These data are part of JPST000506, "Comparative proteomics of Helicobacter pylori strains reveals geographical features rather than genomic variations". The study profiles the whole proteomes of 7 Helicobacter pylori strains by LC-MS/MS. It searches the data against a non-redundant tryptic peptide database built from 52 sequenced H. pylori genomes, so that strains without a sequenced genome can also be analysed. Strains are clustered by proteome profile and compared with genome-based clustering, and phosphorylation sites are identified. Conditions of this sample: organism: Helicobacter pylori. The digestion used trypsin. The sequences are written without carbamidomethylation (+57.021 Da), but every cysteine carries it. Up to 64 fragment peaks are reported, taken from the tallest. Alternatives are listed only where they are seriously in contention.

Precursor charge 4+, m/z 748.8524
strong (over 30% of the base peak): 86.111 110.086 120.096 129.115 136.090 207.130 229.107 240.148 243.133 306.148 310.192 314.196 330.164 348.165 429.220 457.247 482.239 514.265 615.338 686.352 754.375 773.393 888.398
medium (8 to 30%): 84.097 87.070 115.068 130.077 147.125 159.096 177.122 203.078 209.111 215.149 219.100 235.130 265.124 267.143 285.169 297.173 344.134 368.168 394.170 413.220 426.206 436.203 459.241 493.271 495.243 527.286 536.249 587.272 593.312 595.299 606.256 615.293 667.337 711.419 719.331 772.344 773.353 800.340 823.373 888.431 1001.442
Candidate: GGNIETLSVGNAAVMSFNNDIDSATGFYK
Match confidence: about even
Alternative assignments: nothing close
Ion assignments:
514.265 → y4
773.393 → y7
888.398 → y8
457.247 → y3
754.375 → b8-18
686.352 → y6
436.203 → y8-17^2+
667.337 → b7-18
615.293 → y5